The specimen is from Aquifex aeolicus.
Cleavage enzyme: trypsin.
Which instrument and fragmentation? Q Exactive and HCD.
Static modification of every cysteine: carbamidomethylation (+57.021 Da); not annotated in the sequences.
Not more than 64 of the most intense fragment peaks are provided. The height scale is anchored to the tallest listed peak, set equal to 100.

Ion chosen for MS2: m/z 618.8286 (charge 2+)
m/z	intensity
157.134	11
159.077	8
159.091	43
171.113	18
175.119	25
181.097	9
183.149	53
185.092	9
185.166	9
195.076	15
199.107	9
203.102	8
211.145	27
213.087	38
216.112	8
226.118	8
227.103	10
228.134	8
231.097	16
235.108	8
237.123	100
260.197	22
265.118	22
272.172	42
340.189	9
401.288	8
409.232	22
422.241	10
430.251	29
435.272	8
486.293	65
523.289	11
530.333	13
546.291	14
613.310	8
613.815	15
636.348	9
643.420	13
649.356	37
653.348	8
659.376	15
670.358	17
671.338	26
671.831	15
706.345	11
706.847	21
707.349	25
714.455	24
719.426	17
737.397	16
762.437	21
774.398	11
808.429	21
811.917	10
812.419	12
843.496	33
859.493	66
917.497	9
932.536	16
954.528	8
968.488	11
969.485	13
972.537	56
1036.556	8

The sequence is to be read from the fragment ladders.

From precursor m/z 618.8286 and charge 2+, the neutral mass comes to 1235.643 Da.

y series read C-terminus first; origin at water plus a proton (19.018):
y1 175.119: +156.101 = R
y3 401.288: +226.169 = a gap consistent with L/I + L/I
y4 530.333: +129.045 = E
y5 643.420: +113.087 = L/I
y6 714.455: +71.035 = A
y7 843.496: +129.041 = E
y8 972.537: +129.041 = E
Last y ion to whole peptide (MH+): 264.11 = a gap, perhaps T + Y

These steps get as far as [gap 264.11]EEALE[gap 226.169]R, leaving the gaps open. Each L may be isoleucine.

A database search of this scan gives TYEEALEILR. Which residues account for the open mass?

TY accounts for the 264.11 gap (calc. 264.111).
IL accounts for the 226.169 gap (calc. 226.168).
Peptide mass: 1235.640 Da (calculated).

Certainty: 99%
Interpreted peaks:
175.12	y1
237.12	a2
265.12	b2
401.29	y3
530.33	y4
643.42	y5
714.46	y6
843.50	y7
954.53	y8-H2O
972.54	y8